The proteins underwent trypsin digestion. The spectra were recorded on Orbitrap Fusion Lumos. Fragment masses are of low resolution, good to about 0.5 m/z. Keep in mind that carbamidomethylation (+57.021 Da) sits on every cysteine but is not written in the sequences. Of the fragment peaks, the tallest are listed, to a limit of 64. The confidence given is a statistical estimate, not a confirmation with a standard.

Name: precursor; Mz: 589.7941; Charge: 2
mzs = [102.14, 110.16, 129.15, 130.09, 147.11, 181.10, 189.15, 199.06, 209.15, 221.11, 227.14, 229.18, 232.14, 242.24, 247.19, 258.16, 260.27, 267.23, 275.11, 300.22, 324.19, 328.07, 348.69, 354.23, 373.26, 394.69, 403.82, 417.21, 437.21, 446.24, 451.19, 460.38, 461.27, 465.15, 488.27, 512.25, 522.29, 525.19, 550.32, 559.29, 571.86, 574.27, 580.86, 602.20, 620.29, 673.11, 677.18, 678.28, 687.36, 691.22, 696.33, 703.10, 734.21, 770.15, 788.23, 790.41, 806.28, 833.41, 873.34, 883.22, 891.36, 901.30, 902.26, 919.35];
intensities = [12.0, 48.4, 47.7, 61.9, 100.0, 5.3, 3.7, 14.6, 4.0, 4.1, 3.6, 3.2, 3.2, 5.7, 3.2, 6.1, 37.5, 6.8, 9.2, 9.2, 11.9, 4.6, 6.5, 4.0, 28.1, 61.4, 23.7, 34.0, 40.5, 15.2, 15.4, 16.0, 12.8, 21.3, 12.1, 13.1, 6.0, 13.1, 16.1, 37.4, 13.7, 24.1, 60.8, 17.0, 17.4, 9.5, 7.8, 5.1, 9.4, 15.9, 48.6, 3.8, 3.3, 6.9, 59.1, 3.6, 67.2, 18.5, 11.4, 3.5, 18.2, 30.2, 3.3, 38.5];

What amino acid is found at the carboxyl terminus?
Lysine (K)

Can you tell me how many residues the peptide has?
10 amino acid residues.

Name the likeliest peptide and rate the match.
{"ESEHHADLLK": "99%"}

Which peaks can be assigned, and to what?
147.11 -> y1; 806.28 -> b7; 130.09 -> y1-17; 580.86 -> precursor-18(2+); 788.23 -> b7-18; 696.33 -> y6; 110.16 -> imm H; 129.15 -> y1-18; 919.35 -> b8; 260.27 -> y2; 559.29 -> y5; 417.21 -> y7(2+); 373.26 -> y3; 403.82 -> b7(2+); 465.15 -> b4-18; 833.41 -> y7; 891.36 -> a8; 620.29 -> b5; 602.20 -> b5-18; 460.38 -> b8(2+); 691.22 -> b6; 199.06 -> b2-18; 525.19 -> y9(2+); 488.27 -> y4; 102.14 -> a1; 348.69 -> y6(2+); 242.24 -> y2-18; 328.07 -> b3-18; 189.15 -> a2

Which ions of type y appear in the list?
y1, y2, y3, y4, y5, y6, y7 and y9.